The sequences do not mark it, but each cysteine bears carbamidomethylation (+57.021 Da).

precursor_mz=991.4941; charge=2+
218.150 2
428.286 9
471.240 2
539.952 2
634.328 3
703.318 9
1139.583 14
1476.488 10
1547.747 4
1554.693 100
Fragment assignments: {"y2": 218.150, "y4": 428.286, "b11": 1139.583, "b15": 1554.693}
Putative peptide: [Gln->pyro-Glu]-QASASEIREALEGNDPLAK (60%)
Neutral mass: 1980.974 Da

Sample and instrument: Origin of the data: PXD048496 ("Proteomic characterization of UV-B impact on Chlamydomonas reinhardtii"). Derived from Chlamydomonas reinhardtii. The sample: material: cells, membrane-enriched pellet; treatment: control (UV-B blocked); time: 16 h; medium: High Salt Medium. Protease: trypsin. Measured on Q Exactive HF.